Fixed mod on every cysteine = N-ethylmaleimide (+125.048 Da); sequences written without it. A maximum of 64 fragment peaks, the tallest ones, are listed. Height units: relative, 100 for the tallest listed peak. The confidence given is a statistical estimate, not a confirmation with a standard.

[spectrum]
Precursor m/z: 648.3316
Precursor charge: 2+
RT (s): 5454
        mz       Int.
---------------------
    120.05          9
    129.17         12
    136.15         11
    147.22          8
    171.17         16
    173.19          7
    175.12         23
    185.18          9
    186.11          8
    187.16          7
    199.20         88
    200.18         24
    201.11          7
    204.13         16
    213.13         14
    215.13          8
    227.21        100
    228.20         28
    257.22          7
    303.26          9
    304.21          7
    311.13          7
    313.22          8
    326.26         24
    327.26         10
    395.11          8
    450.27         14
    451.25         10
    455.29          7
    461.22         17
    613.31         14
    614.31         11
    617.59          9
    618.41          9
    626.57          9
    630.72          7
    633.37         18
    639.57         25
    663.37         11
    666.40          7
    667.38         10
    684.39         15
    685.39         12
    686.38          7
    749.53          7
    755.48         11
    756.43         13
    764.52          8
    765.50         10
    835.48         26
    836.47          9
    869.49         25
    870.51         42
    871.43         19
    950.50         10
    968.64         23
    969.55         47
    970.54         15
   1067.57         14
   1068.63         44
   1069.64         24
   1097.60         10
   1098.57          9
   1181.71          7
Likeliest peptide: (+42.01)-RFDAMPFTLR - 75%; something else - 25%
Neutral mass: 1294.649 Da
Fragment ions:
120.05 → imm. F
171.17 → a1
175.12 → y1
199.20 → b1
461.22 → b3
633.37 → y5
639.57 → precursor-H2O++
663.37 → b5
764.52 → y6
835.48 → y7
836.47 → y7 M+1
950.50 → y8
1097.60 → y9
1098.57 → y9 M+1

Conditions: Organisms in this study: Homo sapiens and Mus musculus. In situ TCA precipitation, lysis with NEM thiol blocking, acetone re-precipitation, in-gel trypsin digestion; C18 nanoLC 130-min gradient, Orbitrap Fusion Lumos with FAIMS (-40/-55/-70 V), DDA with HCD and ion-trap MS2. Sample details: extract: in-gel tryptic digest. Proteolysis was carried out with trypsin. The instrument in this experiment was Orbitrap Fusion Lumos; ions were fragmented by HCD. Fragment masses are of low resolution, good to about 0.5 m/z.